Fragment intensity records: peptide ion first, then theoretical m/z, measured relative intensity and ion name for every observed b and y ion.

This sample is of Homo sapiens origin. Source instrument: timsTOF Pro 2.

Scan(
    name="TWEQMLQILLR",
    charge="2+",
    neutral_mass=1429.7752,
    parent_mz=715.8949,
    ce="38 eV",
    peakList=[(288.134, 95, "b(2)"), (288.203, 87, "y(2)"), (401.287, 39, "y(3)"), (417.177, 52, "b(3)"), (514.371, 61, "y(4)"), (545.235, 61, "b(4)"), (642.430, 100, "y(5)"), (676.276, 6, "b(5)"), (755.514, 48, "y(6)"), (886.554, 44, "y(7)"), (1014.613, 69, "y(8)"), (1030.503, 25, "b(8)"), (1143.655, 93, "y(9)")]
)

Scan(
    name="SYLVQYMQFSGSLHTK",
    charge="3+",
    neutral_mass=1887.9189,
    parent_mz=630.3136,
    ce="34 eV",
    peakList=[(251.103, 25, "b(2)"), (364.187, 27, "b(3)"), (385.219, 17, "y(3)"), (463.255, 32, "b(4)"), (498.303, 19, "y(4)"), (502.762, 28, "y(9)²⁺"), (568.282, 38, "y(10)²⁺"), (585.336, 12, "y(5)"), (591.314, 16, "b(5)"), (642.357, 88, "y(6)"), (649.814, 19, "y(11)²⁺"), (713.843, 18, "y(12)²⁺"), (729.389, 100, "y(7)"), (754.377, 12, "b(6)"), (763.377, 25, "y(13)²⁺"), (819.919, 12, "y(14)²⁺"), (876.457, 45, "y(8)"), (885.417, 9, "b(7)"), (1004.516, 17, "y(9)"), (1013.476, 13, "b(8)"), (1135.556, 11, "y(10)"), (1298.620, 10, "y(11)"), (1391.630, 24, "b(12)"), (1426.678, 7, "y(12)")]
)

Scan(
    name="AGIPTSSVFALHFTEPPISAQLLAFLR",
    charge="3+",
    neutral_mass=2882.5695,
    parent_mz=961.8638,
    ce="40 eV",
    peakList=[(242.150, 61, "b(3)"), (430.771, 40, "y(7)²⁺"), (435.271, 31, "y(3)"), (506.309, 35, "y(4)"), (527.282, 40, "b(6)"), (614.314, 9, "b(7)"), (619.393, 17, "y(5)"), (663.401, 100, "y(12)²⁺"), (713.383, 41, "b(8)"), (732.477, 36, "y(6)"), (779.899, 27, "b(15)²⁺"), (828.425, 39, "b(16)²⁺"), (860.535, 28, "y(7)"), (920.509, 24, "y(16)²⁺"), (931.488, 16, "b(10)"), (931.572, 4, "y(8)"), (933.493, 27, "b(18)²⁺"), (1012.528, 22, "b(20)²⁺"), (1012.570, 10, "y(18)²⁺"), (1018.604, 40, "y(9)"), (1044.572, 37, "b(11)"), (1076.557, 33, "b(21)²⁺"), (1086.104, 29, "y(19)²⁺"), (1135.638, 39, "y(20)²⁺"), (1222.670, 37, "y(22)²⁺"), (1228.741, 26, "y(11)"), (1273.194, 36, "y(23)²⁺"), (1321.721, 40, "y(24)²⁺"), (1325.794, 25, "y(12)"), (1558.790, 29, "b(15)")]
)

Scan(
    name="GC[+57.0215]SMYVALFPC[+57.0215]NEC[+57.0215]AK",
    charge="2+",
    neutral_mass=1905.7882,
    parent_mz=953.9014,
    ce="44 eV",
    peakList=[(378.181, 100, "y(3)"), (507.223, 52, "y(4)"), (599.195, 36, "b(5)"), (698.264, 50, "b(6)"), (769.301, 19, "b(7)"), (781.297, 52, "y(6)"), (878.349, 67, "y(7)"), (882.385, 54, "b(8)"), (1025.418, 75, "y(8)"), (1029.453, 50, "b(9)"), (1138.502, 42, "y(9)"), (1209.539, 51, "y(10)"), (1308.608, 34, "y(11)")]
)

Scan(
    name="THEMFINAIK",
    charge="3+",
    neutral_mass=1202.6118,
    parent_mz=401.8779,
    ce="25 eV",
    peakList=[(239.114, 72, "b(2)"), (331.234, 43, "y(3)"), (368.156, 91, "b(3)"), (445.277, 53, "y(4)"), (499.197, 100, "b(4)"), (558.361, 32, "y(5)"), (646.265, 77, "b(5)"), (705.429, 45, "y(6)"), (759.349, 59, "b(6)")]
)

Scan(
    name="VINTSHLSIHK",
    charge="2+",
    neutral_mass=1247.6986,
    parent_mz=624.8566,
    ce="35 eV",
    peakList=[(428.250, 100, "b(4)"), (484.288, 48, "y(4)"), (515.282, 84, "b(5)"), (597.372, 47, "y(5)"), (652.341, 56, "b(6)"), (734.431, 27, "y(6)"), (765.425, 61, "b(7)"), (821.463, 38, "y(7)"), (922.510, 38, "y(8)"), (965.541, 48, "b(9)"), (1036.553, 66, "y(9)"), (1102.600, 49, "b(10)")]
)

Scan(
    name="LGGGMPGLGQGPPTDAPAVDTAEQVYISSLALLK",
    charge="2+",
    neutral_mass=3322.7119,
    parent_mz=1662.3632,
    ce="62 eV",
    peakList=[(285.156, 91, "b(4)"), (373.281, 38, "y(3)"), (444.318, 23, "y(4)"), (644.434, 51, "y(6)"), (683.354, 100, "b(8)"), (731.466, 58, "y(7)"), (868.435, 70, "b(10)"), (925.456, 50, "b(11)"), (1007.614, 63, "y(9)"), (1503.726, 9, "b(17)"), (1574.763, 51, "b(18)")]
)